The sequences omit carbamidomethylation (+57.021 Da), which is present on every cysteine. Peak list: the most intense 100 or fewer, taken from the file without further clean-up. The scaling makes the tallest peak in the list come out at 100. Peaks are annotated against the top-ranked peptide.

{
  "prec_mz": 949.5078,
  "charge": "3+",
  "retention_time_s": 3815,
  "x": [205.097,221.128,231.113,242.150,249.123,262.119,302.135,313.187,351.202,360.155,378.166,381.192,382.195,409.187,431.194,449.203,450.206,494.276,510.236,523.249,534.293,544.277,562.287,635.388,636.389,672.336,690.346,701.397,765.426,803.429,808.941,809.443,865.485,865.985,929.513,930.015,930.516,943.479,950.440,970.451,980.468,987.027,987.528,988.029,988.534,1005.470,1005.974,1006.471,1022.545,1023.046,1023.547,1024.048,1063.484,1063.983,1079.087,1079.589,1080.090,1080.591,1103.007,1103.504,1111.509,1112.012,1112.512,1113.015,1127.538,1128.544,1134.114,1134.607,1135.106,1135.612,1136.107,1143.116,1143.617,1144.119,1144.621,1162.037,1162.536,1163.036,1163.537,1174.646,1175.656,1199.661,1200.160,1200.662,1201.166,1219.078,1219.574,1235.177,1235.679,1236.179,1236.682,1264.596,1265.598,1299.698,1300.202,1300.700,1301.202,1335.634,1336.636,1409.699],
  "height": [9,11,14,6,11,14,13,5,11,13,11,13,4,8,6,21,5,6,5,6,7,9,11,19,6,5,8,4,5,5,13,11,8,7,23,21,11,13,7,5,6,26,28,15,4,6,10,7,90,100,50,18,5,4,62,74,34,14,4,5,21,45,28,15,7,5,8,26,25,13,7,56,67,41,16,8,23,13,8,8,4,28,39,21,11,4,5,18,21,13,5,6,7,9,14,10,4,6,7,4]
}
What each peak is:
635.388 y5
1174.646 y10
701.397 y12++ +AR
765.426 y13++ +Q
808.941 y14++ +S
865.485 y15++ +L
929.513 y16++ +Q
987.027 y17++ +D
1022.545 y18++ +A
1079.087 y19++ +I
1143.116 y20++ +Q
1199.661 y21++ +L
1235.177 y22++ +A
1299.698 y23++ +E
249.123 b2 +FT
378.166 b3 +E
449.203 b4 +A
562.287 b5 +L
690.346 b6 +Q
803.429 b7 +I
1134.114 y20-H2O++
1134.607 y20-NH3++
231.113 b2-H2O
360.155 b3-H2O
431.194 b4-H2O
544.277 b5-H2O
672.336 b6-H2O
221.128 a2
534.293 a5
242.150 int. LQ
302.135 int. TEA
313.187 int. ALQ
450.206 b4 isotope
636.389 y5 isotope
809.443 y14++ isotope
865.985 y15++ isotope
930.015 y16++ isotope
930.516 y16++ 2nd isotope
987.528 y17++ isotope
988.029 y17++ 2nd isotope
988.534 y17++ 3rd isotope
1023.046 y18++ isotope
1023.547 y18++ 2nd isotope
1024.048 y18++ 3rd isotope
1079.589 y19++ isotope
1080.090 y19++ 2nd isotope
1080.591 y19++ 3rd isotope
1135.106 y20-NH3++ isotope
1135.612 y20-NH3++ 2nd isotope
1136.107 y20-NH3++ 3rd isotope
1143.617 y20++ isotope
1144.119 y20++ 2nd isotope
1144.621 y20++ 3rd isotope
1175.656 y10 isotope
1200.160 y21++ isotope
1200.662 y21++ 2nd isotope
1201.166 y21++ 3rd isotope
1235.679 y22++ isotope
1236.179 y22++ 2nd isotope
1236.682 y22++ 3rd isotope
1300.202 y23++ isotope
1300.700 y23++ 2nd isotope
1301.202 y23++ 3rd isotope
Putative peptide: FTEALQIADQLSQARPEVVDFVTLR
Confidence in the match: 0.99
Not ruled out: n/a
Modifications: none; Elemental formula: C127H204N34O40; Bonds covered: 14 of 24; Organism: Cupriavidus necator

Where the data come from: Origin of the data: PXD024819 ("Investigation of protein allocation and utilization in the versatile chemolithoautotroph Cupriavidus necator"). Species of origin: Cupriavidus necator H16. Conditions of this sample: strain: H16 (DSM 428); genome: GCA_000009285.2; material: whole cells; setting: chemostat steady state; medium: minimal medium, ammonium limitation (fructose carbon source); dilution rate: 0.25 per hour. Proteins were digested with trypsin. The measurements used Q Exactive HF as the mass spectrometer and HCD for fragmentation.